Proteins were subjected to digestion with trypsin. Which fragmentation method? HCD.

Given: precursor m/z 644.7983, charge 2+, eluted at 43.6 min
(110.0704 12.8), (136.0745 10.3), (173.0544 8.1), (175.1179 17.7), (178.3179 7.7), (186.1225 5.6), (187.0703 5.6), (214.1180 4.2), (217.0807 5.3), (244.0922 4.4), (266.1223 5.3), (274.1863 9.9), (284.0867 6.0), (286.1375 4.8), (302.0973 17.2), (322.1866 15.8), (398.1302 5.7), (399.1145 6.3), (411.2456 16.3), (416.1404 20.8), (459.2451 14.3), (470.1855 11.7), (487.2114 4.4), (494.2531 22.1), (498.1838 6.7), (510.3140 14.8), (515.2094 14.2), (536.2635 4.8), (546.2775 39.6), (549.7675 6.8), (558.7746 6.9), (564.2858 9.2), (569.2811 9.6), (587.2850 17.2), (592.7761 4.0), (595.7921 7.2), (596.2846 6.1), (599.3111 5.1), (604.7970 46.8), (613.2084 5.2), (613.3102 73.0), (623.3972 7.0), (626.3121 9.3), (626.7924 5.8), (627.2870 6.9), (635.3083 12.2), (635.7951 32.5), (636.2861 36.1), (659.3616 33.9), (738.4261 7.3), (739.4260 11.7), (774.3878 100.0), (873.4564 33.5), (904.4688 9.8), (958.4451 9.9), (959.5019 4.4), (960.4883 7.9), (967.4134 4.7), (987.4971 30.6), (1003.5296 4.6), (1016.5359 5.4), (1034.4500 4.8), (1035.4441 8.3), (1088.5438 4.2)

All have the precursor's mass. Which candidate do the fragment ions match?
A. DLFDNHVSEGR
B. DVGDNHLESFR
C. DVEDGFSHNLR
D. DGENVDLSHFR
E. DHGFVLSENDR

D, sequence DGENVDLSHFR. Number of matched b and y ions: 2 for A, 4 for B, 2 for C, 16 for D and 2 for E.

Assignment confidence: 99%
Annotated peaks: immonium H at 110.0704; b2 at 173.0544; y1 at 175.1179; int. NV-28 at 186.1225; int. GE at 187.0703; int. NV at 214.1180; int. EN at 244.0922; b3-18 at 284.0867; b3 at 302.0973; y2 at 322.1866; b4-18 at 398.1302; b4-17 at 399.1145; b4 at 416.1404; y3 at 459.2451; a5 at 487.2114; y8^2 at 494.2531; b5-17 at 498.1838; b5 at 515.2094; y4 at 546.2775; y9-18^2 at 549.7675; y9^2 at 558.7746; y10^2 at 587.2850; b6-17 at 613.2084; precursor-18^2 at 635.7951; precursor-17^2 at 636.2861; y5 at 659.3616; y6 at 774.3878; y7 at 873.4564; b9 at 967.4134; y8 at 987.4971